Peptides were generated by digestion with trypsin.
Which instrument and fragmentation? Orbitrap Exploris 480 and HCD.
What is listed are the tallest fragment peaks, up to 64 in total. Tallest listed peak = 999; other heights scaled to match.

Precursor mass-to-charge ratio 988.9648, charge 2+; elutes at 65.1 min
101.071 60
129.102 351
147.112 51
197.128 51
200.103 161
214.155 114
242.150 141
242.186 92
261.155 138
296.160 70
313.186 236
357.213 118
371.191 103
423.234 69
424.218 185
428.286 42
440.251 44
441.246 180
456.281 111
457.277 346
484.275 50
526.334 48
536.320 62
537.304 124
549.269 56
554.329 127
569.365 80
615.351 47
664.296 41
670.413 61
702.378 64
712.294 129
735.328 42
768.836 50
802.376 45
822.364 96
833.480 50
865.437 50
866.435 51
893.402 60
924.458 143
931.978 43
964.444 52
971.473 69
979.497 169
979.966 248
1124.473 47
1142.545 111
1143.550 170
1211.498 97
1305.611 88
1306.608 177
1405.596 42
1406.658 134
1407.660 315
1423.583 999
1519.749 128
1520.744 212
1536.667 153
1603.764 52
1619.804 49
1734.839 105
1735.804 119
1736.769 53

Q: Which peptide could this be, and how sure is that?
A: QLAQLPDSC[+57.0215]AASADC[+57.0215]LEK
P(correct): 90%

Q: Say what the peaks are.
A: 147.11 y1, 549.27 y4, 664.30 y5, 735.33 y6, 822.36 y7, 893.40 y8, 964.44 y9, 1124.47 y10, 1211.50 y11, 1423.58 y13, 712.29 y13++, 1536.67 y14, 768.84 y14++, 242.15 b2, 313.19 b3, 441.25 b4, 554.33 b5, 129.10 y1-H2O, 296.16 b3-NH3, 423.23 b4-H2O, 424.22 b4-NH3, 536.32 b5-H2O, 537.30 b5-NH3, 101.07 a1, 214.16 a2, 526.33 a5, 200.10 internal-AQ
Apparently also in the isolation window: LKDVLTYYNYSGTPVNK (2+), giving 242.19 b2, 261.16 y2, 357.21 b3, 456.28 b4, 457.28 y4, 569.37 b5, 670.41 b6, 702.38 y7, 833.48 b7, 865.44 y8, 1142.55 y10, 1305.61 y11, 1406.66 y12, 1519.75 y13